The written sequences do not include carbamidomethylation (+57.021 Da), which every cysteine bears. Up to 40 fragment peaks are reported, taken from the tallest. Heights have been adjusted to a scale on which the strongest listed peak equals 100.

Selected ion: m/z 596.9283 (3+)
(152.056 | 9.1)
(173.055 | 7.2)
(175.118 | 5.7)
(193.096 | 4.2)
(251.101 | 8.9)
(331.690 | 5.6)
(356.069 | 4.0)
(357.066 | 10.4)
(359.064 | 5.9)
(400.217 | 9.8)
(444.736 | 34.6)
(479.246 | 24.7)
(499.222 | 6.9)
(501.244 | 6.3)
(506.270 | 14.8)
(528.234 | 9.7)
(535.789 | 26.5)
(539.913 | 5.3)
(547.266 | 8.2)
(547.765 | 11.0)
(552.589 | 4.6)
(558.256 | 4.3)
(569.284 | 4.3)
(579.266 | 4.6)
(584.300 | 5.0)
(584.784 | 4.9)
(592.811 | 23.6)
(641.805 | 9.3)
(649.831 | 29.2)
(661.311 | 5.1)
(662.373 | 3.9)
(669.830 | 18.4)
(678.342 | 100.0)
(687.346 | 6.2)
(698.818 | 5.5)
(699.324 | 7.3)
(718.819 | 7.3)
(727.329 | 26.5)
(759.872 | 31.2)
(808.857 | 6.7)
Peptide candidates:
* GDYGNNIS(+79.97)PERPSFR	very strong, 99%
Modified residues: phosphorylation on S8
Formula: C73H110N23O28P
Precursor mass error: +0.1 ppm
Intensity explained: 73%
Backbone bonds with an ion: 10 of 14
Marked peaks: y1 = 175.118, y4 = 506.270, y5 = 662.373, y5²⁺ = 331.690, y7²⁺ = 444.736, y8²⁺ = 528.234, y9²⁺ = 584.784, y10²⁺ = 641.805, y11²⁺ = 698.818, y12²⁺ = 727.329, y13²⁺ = 808.857, b2 = 173.055, y8-H3PO4²⁺ = 479.246, y9-H3PO4²⁺ = 535.789, y10-H3PO4²⁺ = 592.811, y11-H3PO4²⁺ = 649.831, y12-H3PO4²⁺ = 678.342, y12-NH3²⁺ = 718.819, y13-H3PO4²⁺ = 759.872, y11²⁺ M+1 = 699.324

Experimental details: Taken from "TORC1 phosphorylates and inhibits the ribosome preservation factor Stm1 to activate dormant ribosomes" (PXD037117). Species in the dataset: Saccharomyces cerevisiae and Homo sapiens. Sample conditions: extract: phosphopeptides (Fe(III)-IMAC enrichment). MS used: Orbitrap Fusion Lumos.